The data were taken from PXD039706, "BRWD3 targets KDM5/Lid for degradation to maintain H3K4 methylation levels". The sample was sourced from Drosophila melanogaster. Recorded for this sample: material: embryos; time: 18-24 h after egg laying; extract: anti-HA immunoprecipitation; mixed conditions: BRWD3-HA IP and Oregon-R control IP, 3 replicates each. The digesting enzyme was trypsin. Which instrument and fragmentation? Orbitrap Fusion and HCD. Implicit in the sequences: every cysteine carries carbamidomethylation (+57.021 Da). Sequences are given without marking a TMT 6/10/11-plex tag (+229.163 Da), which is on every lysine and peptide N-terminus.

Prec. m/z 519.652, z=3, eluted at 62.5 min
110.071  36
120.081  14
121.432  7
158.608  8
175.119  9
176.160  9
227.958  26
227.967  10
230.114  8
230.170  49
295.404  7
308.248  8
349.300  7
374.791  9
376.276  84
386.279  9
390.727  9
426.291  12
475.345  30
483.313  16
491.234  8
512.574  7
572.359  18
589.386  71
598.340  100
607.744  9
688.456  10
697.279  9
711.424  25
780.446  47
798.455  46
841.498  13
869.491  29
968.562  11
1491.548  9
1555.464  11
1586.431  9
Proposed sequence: PVGDLSAVNVK (confidence 0.99)
Mods: only the fixed ones | Formula: C64[13C]8H123N15[15N]2O20 | Explained intensity: 70% | Backbone bonds with an ion: 9 of 10 | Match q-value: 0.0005 | From protein: AT02348p (UQCR-C2, Q9VV75) | Residues: 25-35
Fragment matches: y(1) = 376.276, y(2) = 475.345, y(3) = 589.386, y(4) = 688.456, b(2) = 426.291, b(3) = 483.313, b(4) = 598.340, b(5) = 711.424, b(6) = 798.455, b(7) = 869.491, b(8) = 968.562, y(3)-NH3 = 572.359, b(6)-H2O = 780.446, a(7) = 841.498, whole tag = 230.170